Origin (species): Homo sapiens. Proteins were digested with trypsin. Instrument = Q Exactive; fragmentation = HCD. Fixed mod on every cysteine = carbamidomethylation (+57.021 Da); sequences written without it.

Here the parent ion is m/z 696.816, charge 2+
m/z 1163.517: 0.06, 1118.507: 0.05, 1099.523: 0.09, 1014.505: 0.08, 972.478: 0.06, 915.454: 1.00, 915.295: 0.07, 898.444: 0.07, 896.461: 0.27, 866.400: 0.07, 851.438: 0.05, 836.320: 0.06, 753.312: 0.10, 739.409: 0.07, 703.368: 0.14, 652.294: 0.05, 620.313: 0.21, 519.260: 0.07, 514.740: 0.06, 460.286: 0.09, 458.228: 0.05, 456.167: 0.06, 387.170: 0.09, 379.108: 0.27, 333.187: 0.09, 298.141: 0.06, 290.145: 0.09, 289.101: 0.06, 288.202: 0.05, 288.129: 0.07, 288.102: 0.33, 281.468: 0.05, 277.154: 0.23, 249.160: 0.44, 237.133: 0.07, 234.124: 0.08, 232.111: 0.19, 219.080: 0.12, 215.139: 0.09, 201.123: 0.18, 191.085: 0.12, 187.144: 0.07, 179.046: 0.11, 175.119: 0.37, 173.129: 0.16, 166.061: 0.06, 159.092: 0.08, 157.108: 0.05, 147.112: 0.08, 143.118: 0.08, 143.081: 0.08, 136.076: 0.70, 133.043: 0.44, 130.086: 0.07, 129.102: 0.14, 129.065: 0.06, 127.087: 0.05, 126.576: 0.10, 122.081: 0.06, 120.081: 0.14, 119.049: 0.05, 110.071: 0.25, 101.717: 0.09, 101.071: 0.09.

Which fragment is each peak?
  175.119 y1
  288.202 y2
  460.286 y4
  703.368 y6
  915.454 y8
  458.228 y8++
  1014.505 y9
  219.080 b2
  379.108 b3
  157.108 y1-H2O
  191.085 a2
  101.071 Imm-Q
  133.043 Imm-C(cam)

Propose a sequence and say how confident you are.
SMCVPDQDTAIR
Confidence: very high, 99%

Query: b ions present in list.
b2 and b3.

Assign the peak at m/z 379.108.
The peak at m/z 379.108 is the ion b3, which here means the first 3 residues (SMC), charge 1+.

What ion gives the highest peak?
mz=915.454; ion=y8; description=the last 8 residues (PDQDTAIR), charge 1+